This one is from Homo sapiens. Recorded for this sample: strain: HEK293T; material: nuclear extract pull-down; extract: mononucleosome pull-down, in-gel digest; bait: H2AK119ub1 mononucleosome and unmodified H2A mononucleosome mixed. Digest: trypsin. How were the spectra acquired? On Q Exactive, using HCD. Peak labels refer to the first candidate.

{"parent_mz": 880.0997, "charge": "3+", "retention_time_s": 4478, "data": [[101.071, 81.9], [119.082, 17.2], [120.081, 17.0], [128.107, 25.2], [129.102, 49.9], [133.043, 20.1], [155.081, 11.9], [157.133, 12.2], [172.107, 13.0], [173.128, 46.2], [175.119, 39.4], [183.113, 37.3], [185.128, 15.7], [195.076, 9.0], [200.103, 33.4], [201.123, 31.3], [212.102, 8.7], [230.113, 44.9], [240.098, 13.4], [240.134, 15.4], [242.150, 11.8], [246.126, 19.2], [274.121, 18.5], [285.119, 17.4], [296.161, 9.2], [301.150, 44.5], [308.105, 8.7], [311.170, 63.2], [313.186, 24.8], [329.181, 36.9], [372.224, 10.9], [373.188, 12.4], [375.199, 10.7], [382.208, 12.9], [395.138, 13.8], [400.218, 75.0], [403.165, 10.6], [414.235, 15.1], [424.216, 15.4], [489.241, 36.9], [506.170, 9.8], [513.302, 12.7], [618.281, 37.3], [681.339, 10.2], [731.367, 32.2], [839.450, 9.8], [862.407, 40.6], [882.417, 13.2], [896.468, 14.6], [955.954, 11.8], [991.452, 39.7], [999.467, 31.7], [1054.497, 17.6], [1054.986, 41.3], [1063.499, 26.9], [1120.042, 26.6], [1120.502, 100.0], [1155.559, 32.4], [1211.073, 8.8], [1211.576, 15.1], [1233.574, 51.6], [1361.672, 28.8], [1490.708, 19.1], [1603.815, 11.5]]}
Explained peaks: 175.119: y1 +R; 375.199: y3 +AE; 489.241: y4 +N; 618.281: y5 +E; 731.367: y6 +L; 862.407: y7 +M; 991.452: y8 +E; 1120.502: y9 +E; 1233.574: y10 +I; 1361.672: y11 +K; 681.339: y11²⁺; 1490.708: y12 +E; 882.417: y14²⁺ +C(+57.02)L; 955.954: y15²⁺ +F; 999.467: y16²⁺ +S; 1063.499: y17²⁺ +Q; 1120.042: y18²⁺ +I; 1155.559: y19²⁺ +A; 201.123: b2 +VT; 329.181: b3 +Q; 400.218: b4 +A; 513.302: b5 +I; 1054.497: y17-H2O²⁺; 1054.986: y17-NH3²⁺; 1211.073: y20-NH3²⁺; 183.113: b2-H2O; 311.170: b3-H2O; 382.208: b4-H2O; 173.128: a2; 372.224: a4; 157.133: internal AI-CO; 172.107: internal QA-CO; 185.128: internal AI; 200.103: internal QA; 212.102: internal TQ-H2O; 230.113: internal TQ; 242.150: internal IQ; 246.126: internal C(+57.02)L-CO; 274.121: internal C(+57.02)L; 301.150: internal TQA; 308.105: internal FC(+57.02); 313.186: internal QAI; 395.138: internal SFC(+57.02); 403.165: internal C(+57.02)LE; 414.235: internal TQAI; 101.071: imm(Q); 120.081: imm(F); 133.043: imm(C(cam)); 1211.576: y20-NH3²⁺+i
Plausible peptides: {"VTQAIQSFC(+57.02)LEKIEEMLENAER": "firm"}
Modified residues: carbamidomethylation on C9
Elemental formula: C112H184N30O39S2
Calculated mass: 2637.2778 Da
Mass error: -0.2 ppm
Matched intensity: 85%
Bond coverage: 18 of 21
From protein: Double-strand break repair protein MRE11 (MRE11, P49959)
Residues: 328-349
Protein's organism: Homo sapiens